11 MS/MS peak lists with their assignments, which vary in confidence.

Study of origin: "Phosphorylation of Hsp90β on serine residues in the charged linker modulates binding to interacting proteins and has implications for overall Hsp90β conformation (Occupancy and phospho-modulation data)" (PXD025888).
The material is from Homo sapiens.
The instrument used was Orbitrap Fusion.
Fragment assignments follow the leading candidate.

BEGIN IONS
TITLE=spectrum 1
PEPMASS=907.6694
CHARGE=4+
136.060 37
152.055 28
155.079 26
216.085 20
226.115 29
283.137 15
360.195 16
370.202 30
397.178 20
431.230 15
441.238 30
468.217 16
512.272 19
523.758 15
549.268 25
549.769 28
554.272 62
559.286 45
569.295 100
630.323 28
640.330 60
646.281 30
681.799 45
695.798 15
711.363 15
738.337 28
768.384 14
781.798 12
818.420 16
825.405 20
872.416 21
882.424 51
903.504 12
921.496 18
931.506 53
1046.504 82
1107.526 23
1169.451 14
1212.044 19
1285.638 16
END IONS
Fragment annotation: none made
Possible identities: none found

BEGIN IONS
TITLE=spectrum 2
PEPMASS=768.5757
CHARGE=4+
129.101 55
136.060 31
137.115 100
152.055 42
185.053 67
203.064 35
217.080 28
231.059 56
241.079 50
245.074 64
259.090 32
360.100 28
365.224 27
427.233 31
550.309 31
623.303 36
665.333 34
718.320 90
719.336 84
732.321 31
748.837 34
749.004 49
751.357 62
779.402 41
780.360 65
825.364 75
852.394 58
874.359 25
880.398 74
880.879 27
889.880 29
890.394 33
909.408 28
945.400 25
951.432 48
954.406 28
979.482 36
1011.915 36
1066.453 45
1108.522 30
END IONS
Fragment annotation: 427.23: y4, 779.40: y7, 979.48: y9, 1108.52: y10, 874.36: y15(2+), 365.22: b3, 623.30: b5, 751.36: b6, 880.40: b7, 951.43: b8, 1066.45: b9, 137.12: y1-18, 718.32: y13-98(2+), 825.36: y15-98(2+), 889.88: y16-98(2+), 954.41: y17-98(2+), 1011.92: y18-98(2+), 852.39: a7, 890.39: y16-98(2+)+i
Possible identities:
1. K[+8.0142]VEEEQEADEEDVS[+79.9663]EEEAESK[+8.0142]EGTNK[+8.0142]	0.99
Taxon: Homo sapiens

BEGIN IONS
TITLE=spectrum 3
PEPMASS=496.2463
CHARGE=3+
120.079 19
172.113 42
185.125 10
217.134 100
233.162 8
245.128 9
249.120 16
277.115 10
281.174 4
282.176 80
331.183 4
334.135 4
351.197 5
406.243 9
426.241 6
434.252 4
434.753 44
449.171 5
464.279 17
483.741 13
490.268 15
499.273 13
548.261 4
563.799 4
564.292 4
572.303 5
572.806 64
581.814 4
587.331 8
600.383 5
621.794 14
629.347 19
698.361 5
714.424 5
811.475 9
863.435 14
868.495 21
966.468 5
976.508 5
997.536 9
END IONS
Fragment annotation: 185.13: y1, 282.18: y2, 449.17: y3, 698.36: y5, 966.47: y8, 483.74: y8(2+), 548.26: y9(2+), 621.79: y10(2+), 245.13: b2, 351.20: y3-98, 464.28: y4-98, 600.38: y5-98, 714.42: y6-98, 811.48: y7-98, 406.24: y7-98(2+), 868.50: y8-98, 434.75: y8-98(2+), 997.54: y9-98, 499.27: y9-98(2+), 572.81: y10-98(2+), 629.35: y11-98(2+), 217.13: a2, 249.12: internal-FE-28, 277.12: internal-FE, 334.14: internal-FEG, 120.08: imm(F)
Possible identities:
1. MIFEGPNK[+8.0142]LS[+79.9663]PR[+10.0083]	0.99
Taxon: Homo sapiens

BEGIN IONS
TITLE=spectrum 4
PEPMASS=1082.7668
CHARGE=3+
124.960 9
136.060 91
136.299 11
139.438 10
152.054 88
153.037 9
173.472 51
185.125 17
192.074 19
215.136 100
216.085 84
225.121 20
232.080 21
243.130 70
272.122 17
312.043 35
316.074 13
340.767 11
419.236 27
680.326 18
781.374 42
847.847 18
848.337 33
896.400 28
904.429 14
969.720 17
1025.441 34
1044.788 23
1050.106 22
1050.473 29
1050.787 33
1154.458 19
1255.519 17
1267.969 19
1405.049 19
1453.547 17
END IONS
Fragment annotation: none made
Possible identities: unassigned

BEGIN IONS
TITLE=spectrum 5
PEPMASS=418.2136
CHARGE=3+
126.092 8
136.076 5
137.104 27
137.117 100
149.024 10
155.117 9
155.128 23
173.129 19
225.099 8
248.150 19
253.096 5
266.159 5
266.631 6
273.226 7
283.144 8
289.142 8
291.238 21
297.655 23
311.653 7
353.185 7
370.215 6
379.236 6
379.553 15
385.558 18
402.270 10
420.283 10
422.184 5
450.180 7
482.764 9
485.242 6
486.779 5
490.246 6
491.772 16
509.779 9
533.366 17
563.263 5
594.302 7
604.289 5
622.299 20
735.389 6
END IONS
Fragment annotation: 155.13: y1, 291.24: y2, 420.28: y3, 533.37: y4, 379.24: y6(2+), 486.78: y8(2+), 137.12: y1-18, 273.23: y2-18, 402.27: y3-18, 485.24: b5-98, 622.30: b6-98, 311.65: b6-98(2+), 735.39: b7-98, 253.10: a2, 385.56: p-98(3+)
Possible identities:
1. S[+79.9663]LTNSHLEK[+8.0142]K[+8.0142]	0.90
2. SLTNS[+79.9663]HLEK[+8.0142]K[+8.0142]	0.05
Taxon: Homo sapiens

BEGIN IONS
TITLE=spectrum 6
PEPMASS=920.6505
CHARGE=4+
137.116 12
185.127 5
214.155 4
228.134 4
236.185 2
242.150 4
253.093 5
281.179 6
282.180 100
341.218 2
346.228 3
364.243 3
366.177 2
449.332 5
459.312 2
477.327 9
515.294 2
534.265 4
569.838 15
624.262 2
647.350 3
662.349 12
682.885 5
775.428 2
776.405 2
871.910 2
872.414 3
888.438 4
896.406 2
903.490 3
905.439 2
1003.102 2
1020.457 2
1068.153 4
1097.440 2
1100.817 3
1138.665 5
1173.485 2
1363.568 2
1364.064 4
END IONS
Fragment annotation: none made
Possible identities: not identified

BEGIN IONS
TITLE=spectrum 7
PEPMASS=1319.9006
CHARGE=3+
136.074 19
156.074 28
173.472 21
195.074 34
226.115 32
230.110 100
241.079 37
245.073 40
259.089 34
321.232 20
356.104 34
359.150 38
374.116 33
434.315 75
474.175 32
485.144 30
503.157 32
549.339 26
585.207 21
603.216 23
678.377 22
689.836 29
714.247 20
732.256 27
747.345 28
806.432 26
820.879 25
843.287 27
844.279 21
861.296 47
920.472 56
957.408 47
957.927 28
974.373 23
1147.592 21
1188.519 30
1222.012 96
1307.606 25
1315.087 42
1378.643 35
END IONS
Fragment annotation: 321.23: y2, 434.32: y3, 549.34: y4, 678.38: y5, 806.43: y6, 920.47: y7, 1147.59: y9, 1307.61: y10, 1378.64: y11, 689.84: y11(2+), 747.35: y12(2+), 820.88: y13(2+), 957.41: y16(2+), 1188.52: y20(2+), 1315.09: y23(2+), 230.11: b2, 359.15: b3, 474.18: b4, 603.22: b5, 732.26: b6, 861.30: b7, 974.37: b8, 585.21: b5-18, 714.25: b6-18, 843.29: b7-18, 844.28: b7-17, 241.08: internal-EE-18, 245.07: internal-ED, 259.09: internal-EE, 356.10: internal-EDE-18, 374.12: internal-EDE, 503.16: internal-EDEE
Possible identities:
1. TQEDEEEISTS[+79.9663]PGVSEFVSDAFDAC[+57.0215]NLNQEDLR[+10.0083]K[+8.0142]	0.80
2. TQEDEEEIS[+79.9663]TSPGVSEFVSDAFDAC[+57.0215]NLNQEDLR[+10.0083]K[+8.0142]	0.10
3. TQEDEEEIST[+79.9663]SPGVSEFVSDAFDAC[+57.0215]NLNQEDLR[+10.0083]K[+8.0142]	0.05
Taxon: Homo sapiens

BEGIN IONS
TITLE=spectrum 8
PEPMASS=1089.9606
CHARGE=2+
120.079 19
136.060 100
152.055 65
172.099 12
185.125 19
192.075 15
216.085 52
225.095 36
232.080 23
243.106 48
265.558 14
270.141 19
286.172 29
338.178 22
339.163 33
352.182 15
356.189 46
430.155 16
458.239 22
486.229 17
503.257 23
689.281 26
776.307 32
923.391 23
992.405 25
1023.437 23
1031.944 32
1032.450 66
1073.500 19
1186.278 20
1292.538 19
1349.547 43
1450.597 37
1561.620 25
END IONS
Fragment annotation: 185.13: y1, 286.17: y2, 689.28: y6, 776.31: y7, 923.39: y8, 243.11: b2, 356.19: b3, 503.26: b4, 992.41: y9-98, 1292.54: y12-98, 1349.55: y13-98, 1450.60: y14-98, 225.10: b2-18, 338.18: b3-18, 339.16: b3-17, 486.23: b4-17, 120.08: imm(F)
Possible identities:
1. QNLFQTGSNVS[+79.9663]FSC[+57.0215]GGETR[+10.0083]	0.95
Taxon: Homo sapiens

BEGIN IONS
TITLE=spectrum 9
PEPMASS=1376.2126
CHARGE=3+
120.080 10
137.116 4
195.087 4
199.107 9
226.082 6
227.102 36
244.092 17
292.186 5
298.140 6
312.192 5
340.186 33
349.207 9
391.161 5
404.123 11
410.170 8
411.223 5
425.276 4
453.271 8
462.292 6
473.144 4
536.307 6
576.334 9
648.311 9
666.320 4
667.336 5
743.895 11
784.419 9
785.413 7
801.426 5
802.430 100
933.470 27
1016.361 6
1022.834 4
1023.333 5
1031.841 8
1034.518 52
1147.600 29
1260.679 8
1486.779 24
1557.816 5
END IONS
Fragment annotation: none made
Possible identities: no confident match

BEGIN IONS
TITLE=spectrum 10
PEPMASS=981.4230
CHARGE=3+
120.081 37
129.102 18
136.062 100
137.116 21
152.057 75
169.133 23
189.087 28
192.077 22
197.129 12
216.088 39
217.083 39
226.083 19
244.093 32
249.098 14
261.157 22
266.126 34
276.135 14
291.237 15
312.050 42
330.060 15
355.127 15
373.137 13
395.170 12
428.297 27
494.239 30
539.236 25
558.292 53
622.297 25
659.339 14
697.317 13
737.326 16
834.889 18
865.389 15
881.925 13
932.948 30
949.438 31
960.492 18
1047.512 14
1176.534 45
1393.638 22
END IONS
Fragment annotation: 291.24: y2, 428.30: y3, 266.13: b2, 395.17: b3, 494.24: b4, 622.30: b5, 737.33: b6, 865.39: b7, 539.24: b9(2+), 1176.53: b10, 137.12: y1-18, 960.49: y8-98, 1393.64: y13-98, 697.32: y13-98(2+), 834.89: y15-98(2+), 932.95: y17-98(2+), 249.10: b2-17, 169.13: internal-PV-28, 197.13: internal-PV, 244.09: internal-QD, 276.14: internal-FQ, 120.08: imm(F)
Possible identities:
1. HQEVQDQDPVFQGSDSSGYQS[+79.9663]DHK[+8.0142]K[+8.0142]	0.90
Taxon: Homo sapiens

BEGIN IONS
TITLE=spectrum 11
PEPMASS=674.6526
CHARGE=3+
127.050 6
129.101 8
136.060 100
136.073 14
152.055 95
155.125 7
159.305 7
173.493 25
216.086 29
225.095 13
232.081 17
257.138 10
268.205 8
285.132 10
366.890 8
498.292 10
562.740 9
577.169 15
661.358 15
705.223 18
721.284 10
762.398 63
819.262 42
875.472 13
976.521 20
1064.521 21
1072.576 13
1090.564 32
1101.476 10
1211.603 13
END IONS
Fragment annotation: 155.13: y1, 268.21: y2, 498.29: y4, 661.36: y5, 762.40: y6, 875.47: y7, 976.52: y8, 1090.56: y9, 225.10: b2, 577.17: b5, 705.22: b6, 819.26: b7, 1072.58: y9-18, 721.28: b7-98, 136.07: imm(Y)
Possible identities:
1. HSS[+79.9663]GQQNLNTITYETLK[+8.0142]	0.90
2. HS[+79.9663]SGQQNLNTITYETLK[+8.0142]	0.10
Taxon: Homo sapiens